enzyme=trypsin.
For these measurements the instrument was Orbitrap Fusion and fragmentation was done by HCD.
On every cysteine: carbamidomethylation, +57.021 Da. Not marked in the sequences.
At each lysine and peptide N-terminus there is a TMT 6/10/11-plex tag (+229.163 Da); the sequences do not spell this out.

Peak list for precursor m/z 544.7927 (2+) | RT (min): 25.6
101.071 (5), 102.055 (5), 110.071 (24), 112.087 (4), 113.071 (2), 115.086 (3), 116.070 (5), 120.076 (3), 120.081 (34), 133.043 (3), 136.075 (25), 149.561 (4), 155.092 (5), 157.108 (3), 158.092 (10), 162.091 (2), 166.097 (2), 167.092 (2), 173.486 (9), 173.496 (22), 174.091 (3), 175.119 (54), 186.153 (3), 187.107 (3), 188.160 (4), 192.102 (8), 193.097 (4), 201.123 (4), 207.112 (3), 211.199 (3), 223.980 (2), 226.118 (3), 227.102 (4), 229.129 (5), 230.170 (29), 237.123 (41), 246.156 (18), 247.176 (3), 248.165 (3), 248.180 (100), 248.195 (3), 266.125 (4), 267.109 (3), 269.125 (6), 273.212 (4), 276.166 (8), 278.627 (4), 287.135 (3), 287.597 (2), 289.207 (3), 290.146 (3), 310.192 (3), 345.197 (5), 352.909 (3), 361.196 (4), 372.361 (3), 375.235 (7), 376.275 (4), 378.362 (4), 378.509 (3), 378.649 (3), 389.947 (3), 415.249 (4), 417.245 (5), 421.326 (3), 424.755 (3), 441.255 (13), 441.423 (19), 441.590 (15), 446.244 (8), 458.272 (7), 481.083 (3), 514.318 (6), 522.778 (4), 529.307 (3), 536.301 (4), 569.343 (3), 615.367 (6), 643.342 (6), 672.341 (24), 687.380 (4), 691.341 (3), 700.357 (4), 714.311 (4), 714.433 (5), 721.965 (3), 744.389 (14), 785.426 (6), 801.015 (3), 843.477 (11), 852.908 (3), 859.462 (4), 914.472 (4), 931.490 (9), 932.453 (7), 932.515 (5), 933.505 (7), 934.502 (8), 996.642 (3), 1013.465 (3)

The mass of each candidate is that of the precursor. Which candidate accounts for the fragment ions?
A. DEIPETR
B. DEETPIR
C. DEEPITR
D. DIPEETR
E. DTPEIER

(E)
The b and y ions that match come to 5 for A, 4 for B, 5 for C, 6 for D and 9 for E.

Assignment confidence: fairly confident
What each peak is:
102.055,imm. E
112.087,imm. R-NH3
157.108,y1-H2O
158.092,y1-NH3
175.119,y1
230.170,tag ion
287.135,y2-NH3
345.197,b1
417.245,y3
446.244,b2
643.342,y5
672.341,b4
744.389,y6
785.426,b5
914.472,b6
Further peaks fit a co-eluting peptide: ANVTVEAR, charge 2, m/z 544.82; its peaks: y2 246.156, b2 415.249, b3 514.318, b4 615.367, b5 714.433, b6 843.477